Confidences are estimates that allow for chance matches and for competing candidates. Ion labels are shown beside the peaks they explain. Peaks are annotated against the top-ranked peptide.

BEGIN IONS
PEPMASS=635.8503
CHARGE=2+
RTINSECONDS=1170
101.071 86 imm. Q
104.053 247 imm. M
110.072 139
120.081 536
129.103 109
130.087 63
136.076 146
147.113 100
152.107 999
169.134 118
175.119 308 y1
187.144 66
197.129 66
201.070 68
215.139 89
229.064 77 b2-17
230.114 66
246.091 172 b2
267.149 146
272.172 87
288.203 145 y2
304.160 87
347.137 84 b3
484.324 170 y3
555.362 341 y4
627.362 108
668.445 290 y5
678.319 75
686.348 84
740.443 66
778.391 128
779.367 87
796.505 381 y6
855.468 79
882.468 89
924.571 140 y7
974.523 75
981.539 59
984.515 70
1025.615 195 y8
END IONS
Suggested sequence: MNTQQLAK(cr)LR
Estimated confidence: high
Calculated monoisotopic mass: 1269.6863 Da
Precursor mass error: -0.2 ppm
Bond coverage: 8 of 9
Protein: UDP-N-acetylmuramate--L-alanine ligase (murC, P65471)
Residues: 1-10

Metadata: The material is from Escherichia coli. Sample details: material: whole-cell protein; genotype: wild type; extract: crotonyl-lysine peptide enrichment. The protease here was trypsin. Instrument: Q Exactive (fragmentation by HCD).